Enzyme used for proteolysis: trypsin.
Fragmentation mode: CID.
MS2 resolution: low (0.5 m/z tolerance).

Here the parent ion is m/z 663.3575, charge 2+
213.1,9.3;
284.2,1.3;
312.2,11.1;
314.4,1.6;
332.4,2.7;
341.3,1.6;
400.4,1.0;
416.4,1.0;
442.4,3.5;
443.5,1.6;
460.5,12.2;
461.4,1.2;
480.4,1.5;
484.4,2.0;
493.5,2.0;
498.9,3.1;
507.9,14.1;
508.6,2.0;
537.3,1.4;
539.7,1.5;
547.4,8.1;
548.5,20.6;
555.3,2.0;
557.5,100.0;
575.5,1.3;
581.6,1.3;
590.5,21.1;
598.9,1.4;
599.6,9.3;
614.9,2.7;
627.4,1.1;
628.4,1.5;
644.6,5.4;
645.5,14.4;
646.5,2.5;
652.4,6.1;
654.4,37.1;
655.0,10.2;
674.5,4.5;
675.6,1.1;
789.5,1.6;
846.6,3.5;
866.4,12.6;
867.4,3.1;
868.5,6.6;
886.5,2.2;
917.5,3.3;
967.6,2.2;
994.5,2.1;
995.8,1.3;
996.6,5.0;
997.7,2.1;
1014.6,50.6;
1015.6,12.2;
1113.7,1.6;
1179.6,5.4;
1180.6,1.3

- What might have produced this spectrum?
  PDVPAGDVDKGKK, 99%

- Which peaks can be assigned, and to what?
  557.5 is y11++, 1014.6 is y10, 654.4 is parent-H2O++, 590.5 is b12++, 548.5 is y11-H2O++, 507.9 is y10++, 866.4 is b9, 1015.6 is y10 isotope, 460.5 is y4, 312.2 is b3, 213.1 is b2, 652.4 is b7, 1179.6 is b12, 996.6 is y10-H2O, 674.5 is y6, 846.6 is y8, 442.4 is y4-H2O, 917.5 is y9, 867.4 is b9 isotope, 498.9 is y10-H2O++, 614.9 is y12++, 332.4 is y3, 994.5 is b10, 997.7 is y10-H2O isotope, 537.3 is b6, 1180.6 is b12 isotope, 461.4 is y4 isotope, 675.6 is y6 isotope

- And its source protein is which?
  Cytochrome c domain-containing protein (A0A8W8MEF6), residues 21 to 33 (not unique: other genes encoding it, 4).

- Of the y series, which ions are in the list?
  y3, y4, y6, y8, y9, y10, y11 and y12.

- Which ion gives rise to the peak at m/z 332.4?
  Peak m/z 332.4 -> y3: the last 3 residues (GKK), charge 1+.